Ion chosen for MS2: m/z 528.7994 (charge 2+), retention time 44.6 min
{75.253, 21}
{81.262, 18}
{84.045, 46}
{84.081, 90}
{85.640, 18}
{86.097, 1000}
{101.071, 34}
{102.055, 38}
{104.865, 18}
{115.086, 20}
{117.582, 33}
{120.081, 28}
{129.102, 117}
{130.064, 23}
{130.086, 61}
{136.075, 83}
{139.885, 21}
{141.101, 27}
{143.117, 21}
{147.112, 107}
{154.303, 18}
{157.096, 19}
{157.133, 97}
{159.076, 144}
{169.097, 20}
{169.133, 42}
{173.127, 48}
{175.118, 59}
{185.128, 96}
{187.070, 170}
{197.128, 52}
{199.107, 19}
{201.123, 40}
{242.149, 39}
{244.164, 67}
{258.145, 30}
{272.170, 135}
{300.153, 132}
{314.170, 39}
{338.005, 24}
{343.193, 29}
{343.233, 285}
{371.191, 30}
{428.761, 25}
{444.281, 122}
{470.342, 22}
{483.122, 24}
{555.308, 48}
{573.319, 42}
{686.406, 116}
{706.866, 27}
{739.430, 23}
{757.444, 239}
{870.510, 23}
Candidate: DAIAIETPVK 0.99
Calculated mass: 1055.5863 Da
Mass error: -1.9 ppm
Intensity explained: 76%
Cleavages seen: 7 of 9
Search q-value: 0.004
From protein: Putative Nitrite oxidoreductase, cytochrome c containing membrane subunit (NITMOv2_3640, A0A0K2GHE3)
Protein positions: 420-429
Termini: one end was not made by the enzyme
Explained peaks:
  147.11 y1
  343.23 y3
  444.28 y4
  573.32 y5
  686.41 y6
  757.44 y7
  187.07 b2
  300.15 b3
  371.19 b4
  129.10 y1-H2O
  130.09 y1-NH3
  555.31 y5-H2O
  739.43 y7-H2O
  159.08 a2
  343.19 a4
  157.13 int. AI-CO
  169.13 int. PV-CO
  185.13 int. AI
  197.13 int. PV
  199.11 int. TP
  314.17 int. AIE
  84.05 immonium E-H2O
  84.08 immonium K-NH3
  86.10 immonium L/I
  102.06 immonium E

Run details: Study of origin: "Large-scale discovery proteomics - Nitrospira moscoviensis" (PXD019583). The material is from Nitrospira moscoviensis. Recorded for this sample: run type: fraction series; strain: M-1; genome: NZ_CP011801.1; material: cells; medium: NOB mineral salts medium with nitrite; setting: membrane bioreactor, steady state; extract: soluble protein fraction, high pH reversed-phase fractionated; fraction: high pH fraction 2. Protease used: trypsin. Note that the instrument was Q Exactive.